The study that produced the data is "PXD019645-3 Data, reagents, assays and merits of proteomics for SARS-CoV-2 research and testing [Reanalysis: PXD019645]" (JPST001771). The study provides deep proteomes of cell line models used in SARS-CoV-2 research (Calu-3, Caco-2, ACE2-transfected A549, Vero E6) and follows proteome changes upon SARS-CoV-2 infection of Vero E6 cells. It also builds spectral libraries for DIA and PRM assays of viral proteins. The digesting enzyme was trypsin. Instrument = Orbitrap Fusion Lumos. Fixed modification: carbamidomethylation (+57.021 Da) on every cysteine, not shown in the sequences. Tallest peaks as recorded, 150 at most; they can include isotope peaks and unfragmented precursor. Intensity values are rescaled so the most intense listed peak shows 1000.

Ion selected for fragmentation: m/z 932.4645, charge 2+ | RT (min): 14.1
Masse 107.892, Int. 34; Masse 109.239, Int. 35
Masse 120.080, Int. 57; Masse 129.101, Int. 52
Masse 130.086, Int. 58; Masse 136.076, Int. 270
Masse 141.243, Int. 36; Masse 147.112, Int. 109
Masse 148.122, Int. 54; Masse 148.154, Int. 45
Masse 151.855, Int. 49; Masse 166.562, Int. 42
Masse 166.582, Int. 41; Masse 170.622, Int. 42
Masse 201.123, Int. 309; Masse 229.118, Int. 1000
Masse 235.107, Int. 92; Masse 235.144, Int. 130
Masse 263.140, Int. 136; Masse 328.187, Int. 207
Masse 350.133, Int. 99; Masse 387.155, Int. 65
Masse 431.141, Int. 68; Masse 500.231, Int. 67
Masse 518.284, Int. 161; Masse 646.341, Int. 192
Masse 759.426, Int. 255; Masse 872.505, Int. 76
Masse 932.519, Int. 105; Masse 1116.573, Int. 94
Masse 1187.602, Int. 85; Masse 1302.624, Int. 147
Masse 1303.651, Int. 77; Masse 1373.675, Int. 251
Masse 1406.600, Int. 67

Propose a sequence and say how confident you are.
VEVYADADEILQEEIK (very high)

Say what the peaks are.
129.101 -> y1-H2O | 130.086 -> y1-NH3 | 136.076 -> immonium Y | 147.112 -> y1 | 201.123 -> a2 | 229.118 -> b2 | 235.107 -> int YA | 235.144 -> int VY-CO | 263.140 -> int VY | 328.187 -> b3 | 350.133 -> int YAD | 431.141 -> int DADE | 500.231 -> int LQEE | 518.284 -> y4 | 646.341 -> y5 | 759.426 -> y6 | 872.505 -> y7 | 1116.573 -> y9 | 1187.602 -> y10 | 1302.624 -> y11 | 1373.675 -> y12

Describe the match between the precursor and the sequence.
Theoretical m/z 932.4647; mass error -0.3 ppm.

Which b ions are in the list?
b2 and b3.